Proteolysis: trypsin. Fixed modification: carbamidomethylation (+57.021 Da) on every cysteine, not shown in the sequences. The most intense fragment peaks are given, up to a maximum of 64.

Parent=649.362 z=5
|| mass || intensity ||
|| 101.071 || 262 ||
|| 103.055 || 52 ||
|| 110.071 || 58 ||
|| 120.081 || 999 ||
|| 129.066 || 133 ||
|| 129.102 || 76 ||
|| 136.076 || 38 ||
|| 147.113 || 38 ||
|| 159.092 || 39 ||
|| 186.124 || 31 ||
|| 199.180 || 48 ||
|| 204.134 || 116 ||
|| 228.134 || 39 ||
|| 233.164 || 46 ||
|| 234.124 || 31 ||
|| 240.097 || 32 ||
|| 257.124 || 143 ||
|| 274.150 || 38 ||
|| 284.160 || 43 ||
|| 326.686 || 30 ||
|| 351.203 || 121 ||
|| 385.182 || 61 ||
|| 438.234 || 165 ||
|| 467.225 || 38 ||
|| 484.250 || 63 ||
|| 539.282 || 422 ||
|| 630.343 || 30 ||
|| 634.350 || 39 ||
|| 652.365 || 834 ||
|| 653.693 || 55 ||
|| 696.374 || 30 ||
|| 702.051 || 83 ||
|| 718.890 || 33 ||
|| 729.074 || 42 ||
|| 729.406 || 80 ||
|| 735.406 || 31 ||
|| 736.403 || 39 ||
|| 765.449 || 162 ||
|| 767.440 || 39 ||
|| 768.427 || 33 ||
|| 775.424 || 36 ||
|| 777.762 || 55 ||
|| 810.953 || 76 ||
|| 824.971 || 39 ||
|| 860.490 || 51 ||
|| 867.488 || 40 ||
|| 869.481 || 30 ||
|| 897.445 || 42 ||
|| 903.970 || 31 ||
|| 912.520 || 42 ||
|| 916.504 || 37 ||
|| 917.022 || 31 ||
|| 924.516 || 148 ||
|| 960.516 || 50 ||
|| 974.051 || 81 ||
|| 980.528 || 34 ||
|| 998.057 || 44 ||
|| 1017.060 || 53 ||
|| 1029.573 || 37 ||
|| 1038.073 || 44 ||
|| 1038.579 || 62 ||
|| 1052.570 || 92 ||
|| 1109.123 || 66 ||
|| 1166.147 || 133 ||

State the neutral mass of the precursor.
Multiplying (m/z − 1.00728) by 5 gives a neutral mass of 3241.774 Da.

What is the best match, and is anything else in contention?
GAQQVSNLIHSLGLNHHLIALNFIITSFGK 99%

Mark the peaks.
101.071 → a2
110.071 → Imm-H
120.081 → Imm-F
129.066 → b2
129.102 → y1-H2O
147.113 → y1
186.124 → y2-H2O
204.134 → y2
228.134 → internal QV
240.097 → b3-NH3
257.124 → b3
326.686 → y6^2
351.203 → y3
385.182 → b4
438.234 → y4
467.225 → b5-NH3
484.250 → b5
539.282 → y5
634.350 → y6-H2O
652.365 → y6
702.051 → b20^3
765.449 → y7
777.762 → b22^3
903.970 → b17^2
912.520 → y8
960.516 → b18^2
998.057 → y18^2
1017.060 → b19^2
1052.570 → b20^2
1109.123 → b21^2

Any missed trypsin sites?
Count: 0.

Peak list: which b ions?
b2, b3, b4, b5, b17, b18, b19, b20, b21 and b22.

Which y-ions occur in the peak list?
y1, y2, y3, y4, y5, y6, y7, y8 and y18.